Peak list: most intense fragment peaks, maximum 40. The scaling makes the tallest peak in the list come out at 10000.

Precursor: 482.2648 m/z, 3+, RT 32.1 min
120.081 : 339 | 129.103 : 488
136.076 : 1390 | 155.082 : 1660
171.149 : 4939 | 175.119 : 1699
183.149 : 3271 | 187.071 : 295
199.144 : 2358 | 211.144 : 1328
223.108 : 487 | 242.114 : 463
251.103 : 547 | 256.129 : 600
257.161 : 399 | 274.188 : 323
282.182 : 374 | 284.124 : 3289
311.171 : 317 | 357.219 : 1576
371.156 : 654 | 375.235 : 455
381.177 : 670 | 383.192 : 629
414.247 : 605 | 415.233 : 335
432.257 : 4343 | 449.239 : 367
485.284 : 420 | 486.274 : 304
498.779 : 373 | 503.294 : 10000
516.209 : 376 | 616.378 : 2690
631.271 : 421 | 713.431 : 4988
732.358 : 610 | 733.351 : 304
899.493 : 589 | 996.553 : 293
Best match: VVYSPGEPLAGTVR, almost certain
Monoisotopic mass: 1443.7722 Da | Precursor mass error: +0.3 ppm | Backbone bonds with an ion: 10 of 13 | Protein: Arrestin domain-containing protein 1 (ARRDC1, Q8N5I2) | Position in protein: 16-29 | Observed mass: 1443.773 Da | Stretches of unproven order: Y3-S4, G6-E7
Matched peaks: 136.076 (immonium Y); 155.082 (internal-PG); 171.149 (a2); 175.119 (y1); 183.149 (internal-PL-CO); 187.071 (internal-GE); 199.144 (b2); 211.144 (internal-PL); 223.108 (internal-YS-CO); 242.114 (internal-SPG); 251.103 (internal-YS); 257.161 (y2-NH3); 274.188 (y2); 282.182 (internal-PLA); 284.124 (internal-PGE); 357.219 (y7²⁺); 371.156 (internal-SPGE); 375.235 (y3); 381.177 (internal-PGEP); 414.247 (y4-H2O); 415.233 (y4-NH3); 432.257 (y4); 449.239 (b4); 485.284 (y5-H2O); 498.779 (y10²⁺); 503.294 (y5); 616.378 (y6); 713.431 (y7); 732.358 (b7); 899.493 (y9); 996.553 (y10)

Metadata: Organism(s): Homo sapiens. Proteolysis was carried out with trypsin. Fragmentation mode: HCD.